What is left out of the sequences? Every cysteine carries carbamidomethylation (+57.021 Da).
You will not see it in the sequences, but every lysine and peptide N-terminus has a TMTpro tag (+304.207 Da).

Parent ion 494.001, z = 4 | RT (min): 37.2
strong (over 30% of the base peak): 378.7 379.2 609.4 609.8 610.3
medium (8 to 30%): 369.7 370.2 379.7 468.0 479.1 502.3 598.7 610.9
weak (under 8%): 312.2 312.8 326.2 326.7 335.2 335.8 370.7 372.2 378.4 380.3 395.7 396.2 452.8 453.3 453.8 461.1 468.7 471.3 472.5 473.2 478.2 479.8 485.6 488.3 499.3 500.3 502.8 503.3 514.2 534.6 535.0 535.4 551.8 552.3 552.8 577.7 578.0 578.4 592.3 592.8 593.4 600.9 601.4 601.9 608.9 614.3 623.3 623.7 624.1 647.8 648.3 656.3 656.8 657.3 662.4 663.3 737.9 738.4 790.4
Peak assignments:
y6++	378.7
y10++	592.3
b2 +GH	499.3
b3 +Y	662.4
b6++ +QNV	502.3
b7++ +V	551.8
b8++ +D	609.4
b2 iso1	500.3
b3 iso1	663.3
Suggested sequence: GHYQNVVDVREEHS
Certainty: very high
PTMs: only the fixed ones | Calculated monoisotopic mass: 1971.9723 Da | Explained intensity: 36% | Bond coverage: 6 of 13 | Neutral mass: 1971.975 Da | Cleavage: one end was not made by the enzyme

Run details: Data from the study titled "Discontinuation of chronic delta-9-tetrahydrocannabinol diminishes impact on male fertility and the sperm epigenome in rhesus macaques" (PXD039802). Source organism: Macaca mulatta. Sample details: run type: fraction series; material: seminal fluid; mixed conditions: pre-THC, moderate THC, heavy THC and post-discontinuation samples plus pooled reference. Enzymatic digestion was performed using trypsin. Measurements were performed with Orbitrap Fusion as the instrument. Expect fragment mass errors of up to 0.5 m/z.